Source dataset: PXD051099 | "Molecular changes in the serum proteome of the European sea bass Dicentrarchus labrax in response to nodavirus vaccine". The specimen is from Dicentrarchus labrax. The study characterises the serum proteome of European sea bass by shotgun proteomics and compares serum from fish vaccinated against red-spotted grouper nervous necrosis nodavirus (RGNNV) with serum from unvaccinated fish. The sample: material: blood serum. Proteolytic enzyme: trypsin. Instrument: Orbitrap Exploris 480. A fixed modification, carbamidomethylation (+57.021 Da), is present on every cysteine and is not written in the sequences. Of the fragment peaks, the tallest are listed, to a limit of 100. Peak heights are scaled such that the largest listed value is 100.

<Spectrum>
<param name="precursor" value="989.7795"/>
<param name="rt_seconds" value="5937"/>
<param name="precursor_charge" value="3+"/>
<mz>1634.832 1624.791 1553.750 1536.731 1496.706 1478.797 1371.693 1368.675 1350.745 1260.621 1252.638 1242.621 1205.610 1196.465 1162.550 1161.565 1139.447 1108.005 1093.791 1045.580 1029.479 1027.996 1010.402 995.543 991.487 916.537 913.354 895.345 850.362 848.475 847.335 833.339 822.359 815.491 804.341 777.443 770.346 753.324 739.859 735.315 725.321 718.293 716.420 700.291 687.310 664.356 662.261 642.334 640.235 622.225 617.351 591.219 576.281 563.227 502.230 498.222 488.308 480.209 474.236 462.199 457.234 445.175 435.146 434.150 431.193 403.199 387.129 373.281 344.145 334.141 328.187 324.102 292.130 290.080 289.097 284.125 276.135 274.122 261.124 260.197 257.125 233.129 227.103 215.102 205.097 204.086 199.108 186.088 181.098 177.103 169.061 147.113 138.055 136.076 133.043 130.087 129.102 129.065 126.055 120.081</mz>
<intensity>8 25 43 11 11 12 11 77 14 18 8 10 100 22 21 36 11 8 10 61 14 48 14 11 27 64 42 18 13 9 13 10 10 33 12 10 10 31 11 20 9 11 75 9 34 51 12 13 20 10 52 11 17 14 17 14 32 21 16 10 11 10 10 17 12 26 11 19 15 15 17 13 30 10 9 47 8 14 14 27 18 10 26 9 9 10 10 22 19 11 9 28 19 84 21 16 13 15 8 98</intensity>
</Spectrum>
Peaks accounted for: 120.081 F immonium; 129.065 internal AG; 129.102 y1-H2O; 130.087 y1-NH3; 133.043 C(cam) immonium; 136.076 Y immonium; 147.113 y1; 177.103 internal GF-CO; 186.088 internal GQ; 199.108 internal PE-CO; 205.097 internal GF; 227.103 internal PE; 257.125 internal AGQ; 260.197 y2; 274.122 internal CL; 276.135 internal GFA; 284.125 internal PEG; 289.097 internal QC; 290.080 internal CE; 292.130 internal YQ; 324.102 internal YC; 328.187 internal VVE; 334.141 b3-H2O; 344.145 internal VED; 373.281 y3; 431.193 internal PEGF; 434.150 internal CLC; 462.199 b4-H2O; 480.209 b4; 488.308 y4; 502.230 internal PEGFA; 617.351 y5; 622.225 b5-H2O; 640.235 b5; 716.420 y6; 735.315 b6-H2O; 739.859 y12-H2O^2; 753.324 b6; 815.491 y7; 895.345 b7-H2O; 913.354 b7; 916.537 y8; 1010.402 b8; 1027.996 y18^2; 1045.580 y9; 1108.005 y19^2; 1139.447 b9; 1196.465 b10; 1205.610 y10; 1368.675 y11; 1536.731 y13-NH3; 1553.750 y13; 1624.791 y14
Proposed sequence: TSYQCLCPEGFAGQYCETVVEDLLK, 0.99
Modified residues: only the fixed ones
Theoretical neutral mass: 2966.3136 Da
Mass error: +1.0 ppm
Bond coverage: 20 of 24